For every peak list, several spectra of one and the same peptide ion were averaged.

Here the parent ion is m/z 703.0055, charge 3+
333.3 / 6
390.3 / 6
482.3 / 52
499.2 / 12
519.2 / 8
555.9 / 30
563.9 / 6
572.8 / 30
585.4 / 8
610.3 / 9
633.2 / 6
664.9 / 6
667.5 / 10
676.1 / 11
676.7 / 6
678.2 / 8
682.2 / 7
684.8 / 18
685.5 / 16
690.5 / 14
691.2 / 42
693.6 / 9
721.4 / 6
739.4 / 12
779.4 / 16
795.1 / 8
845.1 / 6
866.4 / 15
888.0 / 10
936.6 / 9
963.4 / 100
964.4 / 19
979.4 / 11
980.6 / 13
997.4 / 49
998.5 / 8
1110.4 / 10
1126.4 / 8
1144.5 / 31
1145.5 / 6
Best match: QATPVLEEEFPSPYWGEK - confident
PTMs: none; Matched intensity: 74%; From protein: Thiol-specific monooxygenase (fmo1, Q9HFE4); Species: Schizosaccharomyces pombe
Peaks accounted for:
333.3 / 6 <unknown>
390.3 / 6 <y6^2>
482.3 / 52 <y8^2>
499.2 / 12 <b9^2>
519.2 / 8 <y4>
555.9 / 30 <y9^2>
563.9 / 6 <b10-18^2>
572.8 / 30 <b10^2>
585.4 / 8 <unknown>
610.3 / 9 <b6>
633.2 / 6 <unknown>
664.9 / 6 <b12^2>
667.5 / 10 <unknown>
676.1 / 11 <unknown>
676.7 / 6 <unknown>
678.2 / 8 <unknown>
682.2 / 7 <y5>
684.8 / 18 <y11^2>
685.5 / 16 <unknown>
690.5 / 14 <unknown>
691.2 / 42 <unknown>
693.6 / 9 <unknown>
721.4 / 6 <b7-18>
739.4 / 12 <b7>
779.4 / 16 <y6>
795.1 / 8 <b14^2>
845.1 / 6 <unknown>
866.4 / 15 <y7>
888.0 / 10 <b15^2>
936.6 / 9 <unknown>
963.4 / 100 <y8>
964.4 / 19 <y8+i>
979.4 / 11 <b9-18>
980.6 / 13 <unknown>
997.4 / 49 <b9>
998.5 / 8 <b9+i>
1110.4 / 10 <y9>
1126.4 / 8 <unknown>
1144.5 / 31 <b10>
1145.5 / 6 <b10+i>

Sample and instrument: The sample comes from Schizosaccharomyces pombe. Fragmentation | CID. Fragments were measured at unit resolution, so match them within 0.5 m/z.